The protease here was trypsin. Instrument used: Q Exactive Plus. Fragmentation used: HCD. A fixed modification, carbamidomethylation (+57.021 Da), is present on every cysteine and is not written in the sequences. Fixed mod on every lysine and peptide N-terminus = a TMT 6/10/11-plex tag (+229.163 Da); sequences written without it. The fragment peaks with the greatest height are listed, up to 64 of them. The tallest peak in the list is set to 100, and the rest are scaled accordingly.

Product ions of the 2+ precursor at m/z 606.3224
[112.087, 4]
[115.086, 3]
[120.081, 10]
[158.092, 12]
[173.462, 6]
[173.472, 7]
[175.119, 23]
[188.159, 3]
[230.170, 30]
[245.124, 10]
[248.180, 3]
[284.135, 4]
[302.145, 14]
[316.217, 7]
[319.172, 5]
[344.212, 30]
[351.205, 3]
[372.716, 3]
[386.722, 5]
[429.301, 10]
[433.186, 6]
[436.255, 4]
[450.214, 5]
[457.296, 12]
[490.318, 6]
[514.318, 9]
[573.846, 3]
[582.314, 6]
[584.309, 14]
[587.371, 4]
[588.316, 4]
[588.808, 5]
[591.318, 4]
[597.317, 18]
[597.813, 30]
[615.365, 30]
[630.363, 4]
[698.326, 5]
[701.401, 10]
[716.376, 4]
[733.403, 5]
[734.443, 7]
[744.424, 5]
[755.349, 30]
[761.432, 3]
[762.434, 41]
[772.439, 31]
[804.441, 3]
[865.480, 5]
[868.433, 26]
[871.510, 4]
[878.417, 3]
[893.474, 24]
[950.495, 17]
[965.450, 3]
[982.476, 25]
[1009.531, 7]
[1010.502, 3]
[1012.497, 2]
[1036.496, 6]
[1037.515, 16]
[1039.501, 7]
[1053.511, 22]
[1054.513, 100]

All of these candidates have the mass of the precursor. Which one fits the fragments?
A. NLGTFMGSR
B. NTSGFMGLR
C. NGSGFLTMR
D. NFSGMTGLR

Result: A, NLGTFMGSR. Number of matched b and y ions: 13 for A, 4 for B, 4 for C and 4 for D.

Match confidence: 0.99
Peak annotations: 762.43 b(5), 230.17 cleaved tag, 344.21 b(1), 755.35 y(7), 597.81 precursor-NH3++, 615.37 b(4), 868.43 y(8), 893.47 b(6), 175.12 y(1), 597.32 precursor-H2O++, 950.50 b(7), 302.15 y(3)-NH3, 158.09 y(1)-NH3, 457.30 b(2), 120.08 Imm-F, 245.12 y(2)-NH3, 429.30 a(2), 514.32 b(3), 316.22 a(1), 734.44 a(5), 433.19 y(4)-NH3, 865.48 a(6), 698.33 y(6), 744.42 b(5)-H2O, 319.17 y(3), 450.21 y(4), 112.09 Imm-R-NH3, 587.37 a(4)